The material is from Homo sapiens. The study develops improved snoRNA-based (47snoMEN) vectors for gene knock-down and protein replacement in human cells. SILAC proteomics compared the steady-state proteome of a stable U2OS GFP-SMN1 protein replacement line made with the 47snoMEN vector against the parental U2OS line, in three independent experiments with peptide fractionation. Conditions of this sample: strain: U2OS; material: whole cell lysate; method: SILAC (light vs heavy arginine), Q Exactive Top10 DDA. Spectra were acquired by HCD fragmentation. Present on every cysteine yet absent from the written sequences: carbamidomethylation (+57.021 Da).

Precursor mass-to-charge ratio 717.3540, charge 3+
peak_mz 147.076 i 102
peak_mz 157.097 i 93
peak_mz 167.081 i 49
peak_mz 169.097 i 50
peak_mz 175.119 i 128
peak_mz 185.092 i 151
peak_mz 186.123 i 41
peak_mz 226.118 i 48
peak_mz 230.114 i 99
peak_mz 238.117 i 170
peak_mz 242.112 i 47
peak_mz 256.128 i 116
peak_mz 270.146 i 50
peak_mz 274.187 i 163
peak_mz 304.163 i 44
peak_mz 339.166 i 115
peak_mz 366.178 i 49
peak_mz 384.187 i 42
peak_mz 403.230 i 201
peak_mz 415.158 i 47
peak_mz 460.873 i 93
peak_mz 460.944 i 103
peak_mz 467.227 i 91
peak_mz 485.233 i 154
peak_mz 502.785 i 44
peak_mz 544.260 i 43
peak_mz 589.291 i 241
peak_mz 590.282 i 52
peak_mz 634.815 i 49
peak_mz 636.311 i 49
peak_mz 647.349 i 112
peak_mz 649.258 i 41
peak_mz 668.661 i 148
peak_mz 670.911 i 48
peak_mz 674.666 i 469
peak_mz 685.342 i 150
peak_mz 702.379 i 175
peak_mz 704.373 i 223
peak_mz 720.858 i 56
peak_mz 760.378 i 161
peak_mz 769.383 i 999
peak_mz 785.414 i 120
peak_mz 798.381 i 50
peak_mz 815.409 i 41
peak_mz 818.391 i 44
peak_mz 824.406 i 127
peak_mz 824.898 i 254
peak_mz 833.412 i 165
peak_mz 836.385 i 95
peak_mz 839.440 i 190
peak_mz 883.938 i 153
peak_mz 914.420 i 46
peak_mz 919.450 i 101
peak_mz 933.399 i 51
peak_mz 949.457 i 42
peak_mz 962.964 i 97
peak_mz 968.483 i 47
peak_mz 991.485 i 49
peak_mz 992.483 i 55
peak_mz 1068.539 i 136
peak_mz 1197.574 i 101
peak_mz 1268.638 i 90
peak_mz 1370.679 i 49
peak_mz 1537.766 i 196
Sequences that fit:
* GAPSATQPATAETQHIADQ(deam)VR [almost certain]
Modifications: deamidation on Q19
Error: +0.1 ppm
Source protein: Cystatin-B (CSTB, P04080)
Location: 4-24
Species: Homo sapiens
Stretches of unproven order: G1-A2, T13-Q14, A17-D18
Peak annotations:
- 175.12: y1
- 274.19: y2
- 403.23: y3
- 589.29: y5
- 702.38: y6
- 839.44: y7
- 1068.54: y9
- 1197.57: y10
- 1268.64: y11
- 634.82: y11^2+
- 685.34: y12^2+
- 720.86: y13^2+
- 1537.77: y14
- 769.38: y14^2+
- 833.41: y15^2+
- 883.94: y16^2+
- 919.45: y17^2+
- 962.96: y18^2+
- 674.67: y19^3+
- 226.12: b3
- 384.19: b5
- 485.23: b6
- 590.28: y10-H2O^2+
- 760.38: y14-H2O^2+
- 824.41: y15-H2O^2+
- 824.90: y15-NH3^2+
- 366.18: b5-H2O
- 467.23: b6-H2O
- 157.10: internal PS-CO
- 167.08: internal PS-H2O
- 169.10: internal AP
- 185.09: internal PS
- 230.11: internal TQ
- 238.12: internal APS-H2O
- 256.13: internal APS
- 270.15: internal PAT